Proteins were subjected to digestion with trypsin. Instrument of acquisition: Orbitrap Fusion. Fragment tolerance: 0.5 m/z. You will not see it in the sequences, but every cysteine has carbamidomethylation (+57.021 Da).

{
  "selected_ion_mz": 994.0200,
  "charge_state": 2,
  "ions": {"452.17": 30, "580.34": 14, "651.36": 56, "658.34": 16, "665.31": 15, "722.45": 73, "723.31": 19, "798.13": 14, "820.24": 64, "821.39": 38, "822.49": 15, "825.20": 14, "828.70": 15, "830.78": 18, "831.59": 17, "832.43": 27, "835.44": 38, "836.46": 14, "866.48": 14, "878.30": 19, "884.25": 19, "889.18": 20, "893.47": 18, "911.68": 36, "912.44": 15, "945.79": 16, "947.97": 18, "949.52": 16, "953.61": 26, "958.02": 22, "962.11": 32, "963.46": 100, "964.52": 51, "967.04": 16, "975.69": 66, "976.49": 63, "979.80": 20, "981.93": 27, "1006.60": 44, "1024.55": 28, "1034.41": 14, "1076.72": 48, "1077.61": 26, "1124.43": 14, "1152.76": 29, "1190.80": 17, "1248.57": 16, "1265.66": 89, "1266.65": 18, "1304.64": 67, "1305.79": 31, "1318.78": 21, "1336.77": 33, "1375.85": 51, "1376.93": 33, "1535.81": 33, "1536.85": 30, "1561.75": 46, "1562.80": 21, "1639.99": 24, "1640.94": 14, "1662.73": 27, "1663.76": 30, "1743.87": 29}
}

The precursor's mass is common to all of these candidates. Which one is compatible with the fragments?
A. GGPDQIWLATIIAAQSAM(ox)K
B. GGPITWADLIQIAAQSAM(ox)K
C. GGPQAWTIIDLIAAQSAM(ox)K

Select B (GGPITWADLIQIAAQSAM(ox)K). A count of matched b and y ions gives 10 for A, 19 for B and 9 for C.

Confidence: 99%
Interpreted peaks:
452.17	y4
580.34	y5
651.36	y6
722.45	y7
835.44	y8
963.46	y9
1076.72	y10
1304.64	y12
1375.85	y13
1561.75	y14
1662.73	y15
911.68	b9
1024.55	b10
1152.76	b11
1265.66	b12
1336.77	b13
1535.81	b15
665.31	b7-H2O
893.47	b9-H2O
1006.60	b10-H2O
1248.57	b12-NH3
1318.78	b13-H2O
723.31	y7 13C
836.46	y8 13C
964.52	y9 13C
1077.61	y10 13C
1266.65	b12 13C
1305.79	y12 13C
1376.93	y13 13C
1536.85	b15 13C
1562.80	y14 13C
1663.76	y15 13C